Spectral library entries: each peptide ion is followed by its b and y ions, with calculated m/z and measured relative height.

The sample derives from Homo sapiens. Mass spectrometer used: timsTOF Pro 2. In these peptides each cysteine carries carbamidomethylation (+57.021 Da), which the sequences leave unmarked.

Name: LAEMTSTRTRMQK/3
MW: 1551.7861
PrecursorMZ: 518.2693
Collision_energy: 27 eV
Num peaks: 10
314.171 8 b3+
406.212 14 y3+
460.758 17 y7++
504.274 18 y8++
546.259 12 b5+
554.798 17 y9++
620.318 43 y10++
684.840 100 y11++
703.848 20 b12++
720.358 59 y12++

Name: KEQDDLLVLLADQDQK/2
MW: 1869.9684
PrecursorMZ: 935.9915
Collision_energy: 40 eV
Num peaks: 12
258.145 48 b2+
275.171 80 y2+
501.230 100 b4+
616.257 74 b5+
633.284 73 y5+
704.321 39 y6+
817.405 32 y7+
842.425 69 b7+
930.489 47 y8+
941.494 56 b8+
1142.642 64 y10+
1238.699 52 b11+

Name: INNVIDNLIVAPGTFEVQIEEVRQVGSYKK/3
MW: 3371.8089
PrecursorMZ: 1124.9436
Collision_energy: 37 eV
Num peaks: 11
441.246 65 b4+
554.330 70 b5+
669.357 80 b6+
718.399 73 y12++
896.484 63 b8+
1009.568 100 b9+
1097.579 96 y19++
1133.097 95 y20++
1179.673 37 b11+
1182.632 78 y21++
1239.174 71 y22++